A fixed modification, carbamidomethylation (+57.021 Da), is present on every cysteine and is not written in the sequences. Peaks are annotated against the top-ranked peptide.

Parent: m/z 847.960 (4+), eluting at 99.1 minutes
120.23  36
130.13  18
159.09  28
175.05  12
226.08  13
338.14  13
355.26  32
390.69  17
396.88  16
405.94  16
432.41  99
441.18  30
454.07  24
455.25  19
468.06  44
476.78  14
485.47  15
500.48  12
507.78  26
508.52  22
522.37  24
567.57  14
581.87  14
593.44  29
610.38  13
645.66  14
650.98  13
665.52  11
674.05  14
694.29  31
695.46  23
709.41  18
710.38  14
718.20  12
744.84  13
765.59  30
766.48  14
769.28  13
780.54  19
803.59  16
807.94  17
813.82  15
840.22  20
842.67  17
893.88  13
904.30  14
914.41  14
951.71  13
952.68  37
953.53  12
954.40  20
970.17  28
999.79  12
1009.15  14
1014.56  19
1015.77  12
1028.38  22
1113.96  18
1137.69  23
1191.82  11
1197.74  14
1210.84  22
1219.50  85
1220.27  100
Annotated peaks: 338.14 = y2; 522.37 = y4; 593.44 = y5; 694.29 = y6; 765.59 = y7; 951.71 = y8; 1137.69 = y10; 1219.50 = y23++; 567.57 = b5; 355.26 = b7++; 780.54 = b8; 952.68 = b10; 159.09 = immonium W; 766.48 = y7 M+1; 953.53 = b10 M+1
Proposed peptides:
1) LRPSLAAATAPDTADLGPGHLLLEGWATALAYR [probable]
PTMs: none | Molecular formula: C153H242N42O45 | Explained intensity: 28% | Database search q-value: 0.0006 | Precursor neutral mass: 3387.811 Da | Stretches of unproven order: L1-L5, T9-A10, P11-L23, E24-G25, L30-A31, Y32-R33

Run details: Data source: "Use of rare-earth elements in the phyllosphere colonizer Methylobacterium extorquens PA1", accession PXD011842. The sample was sourced from Methylorubrum extorquens PA1. Experimental condition: strain: PA1; material: bacterial cells. Proteins were cut into peptides with trypsin. Instrument: Orbitrap Fusion (fragmentation by HCD). Expect fragment mass errors of up to 0.5 m/z.